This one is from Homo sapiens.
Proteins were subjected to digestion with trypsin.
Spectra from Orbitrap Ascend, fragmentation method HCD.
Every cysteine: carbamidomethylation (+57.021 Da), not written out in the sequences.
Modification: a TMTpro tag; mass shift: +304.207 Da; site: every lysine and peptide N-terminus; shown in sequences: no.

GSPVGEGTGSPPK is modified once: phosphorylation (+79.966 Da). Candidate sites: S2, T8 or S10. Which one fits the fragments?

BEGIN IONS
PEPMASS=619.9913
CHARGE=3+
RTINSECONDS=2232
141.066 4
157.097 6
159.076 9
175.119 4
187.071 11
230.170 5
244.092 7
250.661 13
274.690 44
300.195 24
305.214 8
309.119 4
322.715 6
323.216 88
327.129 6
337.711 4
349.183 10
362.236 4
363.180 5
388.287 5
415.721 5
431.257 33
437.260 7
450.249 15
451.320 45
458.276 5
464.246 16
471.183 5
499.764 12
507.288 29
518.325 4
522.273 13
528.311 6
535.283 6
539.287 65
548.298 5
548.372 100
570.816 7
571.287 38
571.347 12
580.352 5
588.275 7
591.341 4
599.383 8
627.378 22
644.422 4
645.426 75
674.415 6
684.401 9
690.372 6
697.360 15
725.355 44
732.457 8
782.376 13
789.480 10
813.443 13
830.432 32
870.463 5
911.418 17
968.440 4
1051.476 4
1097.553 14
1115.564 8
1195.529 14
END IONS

Answer: S2 (GS(+79.97)PVGEGTGSPPK). Agreement with b4 at 725.355, b5 at 782.376 and b6 at 911.418 is found for S2 but not for T8. A modification at S2 accounts for b4 at 725.355, b5 at 782.376 and b6 at 911.418, whereas one at S10 does not.

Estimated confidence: 0.99
Fragment matches: 451.320: y1, 548.372: y2, 274.690: y2 2+, 645.426: y3, 323.216: y3 2+, 732.457: y4, 789.480: y5, 362.236: b1, 725.355: b4, 782.376: b5, 911.418: b6, 968.440: b7, 431.257: b2-H3PO4, 528.311: b3-H3PO4, 627.378: b4-H3PO4, 684.401: b5-H3PO4, 813.443: b6-H3PO4, 870.463: b7-H3PO4, 1051.476: b8-H2O, 1115.564: b10-H3PO4, 1195.529: b10-H2O, 697.360: a4, 141.066: internal GT-H2O, 157.097: internal VG, 159.076: internal GT, 187.071: internal GE, 244.092: internal GEG, 305.214: intact tag